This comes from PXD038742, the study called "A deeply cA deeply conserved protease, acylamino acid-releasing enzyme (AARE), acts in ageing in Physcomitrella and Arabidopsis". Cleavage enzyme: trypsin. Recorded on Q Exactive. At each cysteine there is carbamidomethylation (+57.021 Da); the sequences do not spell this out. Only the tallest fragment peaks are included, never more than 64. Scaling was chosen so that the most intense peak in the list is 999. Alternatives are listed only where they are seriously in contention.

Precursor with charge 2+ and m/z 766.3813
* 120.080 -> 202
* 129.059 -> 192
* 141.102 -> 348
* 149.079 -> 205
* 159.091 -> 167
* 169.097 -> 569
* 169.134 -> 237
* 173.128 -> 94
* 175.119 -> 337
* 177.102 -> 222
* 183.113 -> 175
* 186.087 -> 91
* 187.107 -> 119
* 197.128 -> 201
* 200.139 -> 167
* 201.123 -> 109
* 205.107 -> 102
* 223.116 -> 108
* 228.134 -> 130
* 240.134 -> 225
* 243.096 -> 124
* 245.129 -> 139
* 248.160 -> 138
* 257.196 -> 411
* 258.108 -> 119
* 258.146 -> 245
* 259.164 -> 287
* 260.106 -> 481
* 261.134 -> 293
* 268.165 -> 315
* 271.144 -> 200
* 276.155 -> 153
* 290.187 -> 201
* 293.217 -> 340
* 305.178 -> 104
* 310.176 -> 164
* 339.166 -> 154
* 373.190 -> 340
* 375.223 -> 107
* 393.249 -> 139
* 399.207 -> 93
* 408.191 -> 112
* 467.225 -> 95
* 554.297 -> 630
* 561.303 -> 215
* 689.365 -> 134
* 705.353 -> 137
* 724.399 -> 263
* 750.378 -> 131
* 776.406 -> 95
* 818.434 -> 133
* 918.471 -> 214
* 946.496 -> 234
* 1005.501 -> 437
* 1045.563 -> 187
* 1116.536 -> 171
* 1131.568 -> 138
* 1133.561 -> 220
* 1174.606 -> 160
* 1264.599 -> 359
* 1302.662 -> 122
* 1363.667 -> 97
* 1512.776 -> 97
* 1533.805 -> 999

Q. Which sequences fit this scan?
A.
#1 APVMQSTQQWVEK - 0.99

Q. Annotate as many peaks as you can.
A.
141.102	a2
159.091	Imm-W
169.097	b2
258.146	y2-18
268.165	b3
276.155	y2
375.223	y3
399.207	b4
561.303	y4
689.365	y5
918.471	y7
1005.501	y8
1116.536	y9-17
1133.561	y9
1264.599	y10
1363.667	y11
Further peaks fit a co-eluting peptide: QVQEVQLNTSLDR, charge 2, m/z 765.40; its peaks: y1 175.119, b2 228.134, y6 705.353, y7 818.434, y8 946.496, y9 1045.563, y10 1174.606, y11 1302.662